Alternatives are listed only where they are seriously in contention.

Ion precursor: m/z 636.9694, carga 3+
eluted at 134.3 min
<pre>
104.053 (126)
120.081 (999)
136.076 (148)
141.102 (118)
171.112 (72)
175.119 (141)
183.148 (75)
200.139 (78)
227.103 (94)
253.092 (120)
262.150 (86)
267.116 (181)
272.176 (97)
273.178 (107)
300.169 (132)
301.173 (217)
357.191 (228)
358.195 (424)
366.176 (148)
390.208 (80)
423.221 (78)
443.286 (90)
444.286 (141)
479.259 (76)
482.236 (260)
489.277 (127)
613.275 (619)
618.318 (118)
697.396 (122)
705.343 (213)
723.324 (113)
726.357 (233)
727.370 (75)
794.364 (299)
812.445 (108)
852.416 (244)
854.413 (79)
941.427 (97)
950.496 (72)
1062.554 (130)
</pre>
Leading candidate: DHLLEDAFNQIMGYSR, high
Formula: C83H125N23O27S | Calculated monoisotopic mass: 1907.8836 Da | Neutral mass: 1907.886 Da | Residues the ladder does not order: D1-H2, E5-D6, G13-Y14
Annotated peaks:
175.119 → y1
262.150 → y2
482.236 → y4
613.275 → y5
726.357 → y6
854.413 → y7
253.092 → b2
366.176 → b3
479.259 → b4
723.324 → b6
794.364 → b7
941.427 → b8
104.053 → immonium M
120.081 → immonium F
136.076 → immonium Y
727.370 → y6 iso1

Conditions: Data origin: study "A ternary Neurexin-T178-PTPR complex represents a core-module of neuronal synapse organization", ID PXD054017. Species listed for the study: Mus musculus and Rattus norvegicus. The sample: material: brain membrane fraction; treatment: none (input membranes); method: Q Exactive HF-X, HCD top25. Digest: trypsin. Method used for fragmentation: HCD.